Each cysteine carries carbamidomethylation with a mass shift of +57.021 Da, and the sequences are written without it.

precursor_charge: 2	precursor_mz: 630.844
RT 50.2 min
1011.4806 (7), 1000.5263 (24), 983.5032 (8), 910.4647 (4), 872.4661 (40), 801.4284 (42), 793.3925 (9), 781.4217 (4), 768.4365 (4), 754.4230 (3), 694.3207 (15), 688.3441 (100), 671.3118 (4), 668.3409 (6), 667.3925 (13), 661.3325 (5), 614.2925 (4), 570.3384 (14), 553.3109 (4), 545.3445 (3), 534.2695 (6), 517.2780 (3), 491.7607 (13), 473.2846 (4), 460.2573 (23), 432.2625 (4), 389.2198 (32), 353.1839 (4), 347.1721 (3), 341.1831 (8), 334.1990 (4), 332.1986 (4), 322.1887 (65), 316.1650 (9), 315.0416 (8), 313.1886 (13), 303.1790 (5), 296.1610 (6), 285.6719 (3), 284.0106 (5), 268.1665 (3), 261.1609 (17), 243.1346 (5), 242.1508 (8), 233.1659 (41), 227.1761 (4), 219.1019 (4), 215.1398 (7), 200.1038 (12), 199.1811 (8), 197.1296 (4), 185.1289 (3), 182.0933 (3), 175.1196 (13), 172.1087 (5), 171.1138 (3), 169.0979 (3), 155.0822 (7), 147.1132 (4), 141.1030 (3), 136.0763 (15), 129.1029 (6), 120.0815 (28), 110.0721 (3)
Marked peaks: 688.3441 y6, 322.1887 y2, 801.4284 y7, 233.1659 a2, 872.4661 y8, 389.2198 b3, 120.0815 immonium F, 1000.5263 y9, 460.2573 b4, 261.1609 b2, 175.1196 y1, 491.7607 y9-H2O++, 313.1886 int(IQA), 200.1038 int(QA), 316.1650 y5++, 983.5032 y9-NH3, 242.1508 int(IQ), 155.0822 int(GP), 534.2695 y4, 172.1087 int(QA-CO), 671.3118 y6-NH3, 432.2625 a4, 614.2925 y5-NH3, 268.1665 int(LGP), 185.1289 int(AL), 171.1138 int(LG)
Peptide call: FIQALGPPDFR
Reliability: high
Not ruled out: nothing close
Modifications: none | Formula: C60H89N15O15 | Calculated monoisotopic mass: 1259.6663 Da | Cleavages seen: 8 of 10 | Protein's organism: Homo sapiens | Neutral mass: 1259.673 Da | Residues the ladder does not order: F1-I2, P8-D9

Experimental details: Sample origin: Homo sapiens. Fragmentation method: HCD.